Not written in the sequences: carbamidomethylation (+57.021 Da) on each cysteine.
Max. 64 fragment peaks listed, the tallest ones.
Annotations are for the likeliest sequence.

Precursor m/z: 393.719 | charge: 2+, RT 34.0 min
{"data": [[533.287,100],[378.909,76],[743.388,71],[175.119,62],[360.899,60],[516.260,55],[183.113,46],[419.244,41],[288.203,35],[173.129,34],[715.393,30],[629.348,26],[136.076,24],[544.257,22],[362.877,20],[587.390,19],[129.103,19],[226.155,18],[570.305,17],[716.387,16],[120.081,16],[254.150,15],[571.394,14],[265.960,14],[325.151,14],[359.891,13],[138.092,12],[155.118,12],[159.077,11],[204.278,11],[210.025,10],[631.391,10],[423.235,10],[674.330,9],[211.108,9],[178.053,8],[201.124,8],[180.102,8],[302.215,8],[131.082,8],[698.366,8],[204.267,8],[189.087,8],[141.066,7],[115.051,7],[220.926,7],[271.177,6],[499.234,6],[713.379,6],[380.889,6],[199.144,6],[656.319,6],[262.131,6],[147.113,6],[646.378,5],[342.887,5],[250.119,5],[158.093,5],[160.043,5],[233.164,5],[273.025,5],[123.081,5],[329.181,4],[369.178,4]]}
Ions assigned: 141.066 b2, 158.093 y1-NH3, 175.119 y1, 226.155 a3, 254.150 b3, 271.177 y2-NH3, 288.203 y2, 419.244 y3, 499.234 b5, 516.260 y4-NH3, 533.287 y4, 629.348 y5-NH3, 646.378 y5, 698.366 y6-NH3, 715.393 y6
Best candidate: AS(-18.01)INMLR
ID confidence: 90%
Calculated monoisotopic mass: 785.4218 Da
Intensity explained: 36%
Bonds covered: 6 of 6
Source protein: Large ribosomal subunit protein uL30 (RPL7, P18124)
Position in protein: 128-134
Organism: Homo sapiens
Measured neutral mass: 785.423 Da
Stretches of unproven order: none

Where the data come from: Organism(s): Homo sapiens. Recorded for this sample: strain: NB4; material: cells; extract: neutravidin pulldown of biotinylated proteins; method: BioID, label-free DDA, Q Exactive HF-X. Digest: trypsin. Ions fragmented via HCD.